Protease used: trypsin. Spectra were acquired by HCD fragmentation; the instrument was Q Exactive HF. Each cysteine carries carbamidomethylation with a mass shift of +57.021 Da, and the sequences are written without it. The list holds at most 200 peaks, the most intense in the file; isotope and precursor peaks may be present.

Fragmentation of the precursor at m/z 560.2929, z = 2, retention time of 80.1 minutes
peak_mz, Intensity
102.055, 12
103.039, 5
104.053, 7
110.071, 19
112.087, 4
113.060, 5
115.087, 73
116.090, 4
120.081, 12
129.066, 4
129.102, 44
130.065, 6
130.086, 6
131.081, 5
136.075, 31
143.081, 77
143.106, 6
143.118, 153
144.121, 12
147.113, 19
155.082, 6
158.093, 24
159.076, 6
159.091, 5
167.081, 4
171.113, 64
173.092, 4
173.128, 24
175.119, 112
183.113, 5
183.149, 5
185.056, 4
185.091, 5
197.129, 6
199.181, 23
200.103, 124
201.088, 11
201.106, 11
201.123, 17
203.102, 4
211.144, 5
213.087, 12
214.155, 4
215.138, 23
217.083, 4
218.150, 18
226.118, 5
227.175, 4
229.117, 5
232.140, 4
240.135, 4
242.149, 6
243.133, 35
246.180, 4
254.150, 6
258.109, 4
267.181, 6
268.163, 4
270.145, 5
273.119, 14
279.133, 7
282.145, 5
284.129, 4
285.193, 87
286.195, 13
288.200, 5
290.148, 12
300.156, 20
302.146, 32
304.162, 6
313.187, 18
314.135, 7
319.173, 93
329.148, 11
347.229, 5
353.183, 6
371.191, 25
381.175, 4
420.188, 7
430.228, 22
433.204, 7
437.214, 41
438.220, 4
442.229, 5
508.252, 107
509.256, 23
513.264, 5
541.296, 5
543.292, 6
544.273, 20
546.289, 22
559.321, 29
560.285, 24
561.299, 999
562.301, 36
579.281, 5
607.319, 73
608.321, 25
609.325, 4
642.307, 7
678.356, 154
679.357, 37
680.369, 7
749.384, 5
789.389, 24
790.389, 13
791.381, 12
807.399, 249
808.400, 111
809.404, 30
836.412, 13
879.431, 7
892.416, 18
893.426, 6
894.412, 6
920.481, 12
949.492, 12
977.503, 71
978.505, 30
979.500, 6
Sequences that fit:
- AAGIEAVAFDR (secure)
Monoisotopic mass: 1118.5720 Da
Error: -0.7 ppm
Precursor neutral mass: 1118.571 Da
Peaks accounted for: 175.12 -> y(1) +R; 290.15 -> y(2) +D; 437.21 -> y(3) +F; 508.25 -> y(4) +A; 607.32 -> y(5) +V; 304.16 -> y(5)^2; 678.36 -> y(6) +A; 807.40 -> y(7) +E; 920.48 -> y(8) +I; 977.50 -> y(9) +G; 143.08 -> b(2) +AA; 200.10 -> b(3) +G; 313.19 -> b(4) +I; 442.23 -> b(5) +E; 513.26 -> b(6) +A; 158.09 -> y(1)-NH3; 273.12 -> y(2)-NH3; 420.19 -> y(3)-NH3; 789.39 -> y(7)-H2O; 115.09 -> a(2); 285.19 -> a(4); 129.07 -> int(AG); 143.12 -> int(GI-CO); 171.11 -> int(GI); 173.09 -> int(EA-CO); 201.09 -> int(EA); 215.14 -> int(IE-CO); 242.15 -> int(AGI); 243.13 -> int(IE); 282.15 -> int(GIE-H2O); 300.16 -> int(GIE); 371.19 -> int(AGIE); 433.20 -> int(VAFD); 102.06 -> imm E; 112.09 -> imm R-NH3; 120.08 -> imm F; 116.09 -> a(2) 13C; 144.12 -> int(GI-CO) 13C; 201.11 -> b(3) 13C; 286.20 -> a(4) 13C; 438.22 -> y(3) 13C; 509.26 -> y(4) 13C; 608.32 -> y(5) 13C; 609.33 -> y(5) 13C2; 679.36 -> y(6) 13C; 790.39 -> y(7)-H2O 13C; 808.40 -> y(7) 13C; 809.40 -> y(7) 13C2; 978.51 -> y(9) 13C; 979.50 -> y(9) 13C2